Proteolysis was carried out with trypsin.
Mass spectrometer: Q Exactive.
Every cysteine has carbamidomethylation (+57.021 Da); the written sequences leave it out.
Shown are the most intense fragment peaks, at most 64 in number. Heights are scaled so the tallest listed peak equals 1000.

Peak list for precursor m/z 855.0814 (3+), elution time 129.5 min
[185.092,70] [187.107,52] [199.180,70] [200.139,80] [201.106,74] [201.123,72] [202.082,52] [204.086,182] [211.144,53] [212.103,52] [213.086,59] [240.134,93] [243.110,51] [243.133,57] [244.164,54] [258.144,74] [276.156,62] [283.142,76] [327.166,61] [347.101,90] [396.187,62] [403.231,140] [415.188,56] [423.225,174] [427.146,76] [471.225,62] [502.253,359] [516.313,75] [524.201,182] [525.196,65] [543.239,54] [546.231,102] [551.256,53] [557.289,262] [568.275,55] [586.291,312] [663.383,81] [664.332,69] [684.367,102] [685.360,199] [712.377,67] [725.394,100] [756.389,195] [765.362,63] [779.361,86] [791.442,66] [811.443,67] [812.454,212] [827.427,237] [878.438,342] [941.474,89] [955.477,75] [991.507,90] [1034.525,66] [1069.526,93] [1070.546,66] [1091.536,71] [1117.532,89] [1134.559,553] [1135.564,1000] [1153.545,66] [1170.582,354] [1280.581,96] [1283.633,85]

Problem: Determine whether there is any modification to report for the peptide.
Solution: Yes, report oxidation on M9.

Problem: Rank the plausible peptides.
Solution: AKELDPTNM(+15.99)TYITNQAAVYFEK
Estimated confidence: 0.99

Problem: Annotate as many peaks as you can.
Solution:
185.092	internal DP-28
200.139	b2
213.086	internal DP
243.110	internal NQ
243.133	internal EL
258.144	y2-18
276.156	y2
423.225	y3
557.289	b5
568.275	y4-18
586.291	y4
685.360	y5
756.389	y6
827.427	y7
955.477	y8
1069.526	y9
1117.532	b10
1135.564	b20-18^2
1153.545	y10-17
1170.582	y10
1280.581	b11

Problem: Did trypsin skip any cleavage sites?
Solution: 1 altogether: after K2.

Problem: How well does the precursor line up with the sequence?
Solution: Calculated m/z: 855.0843; error: -3.4 ppm.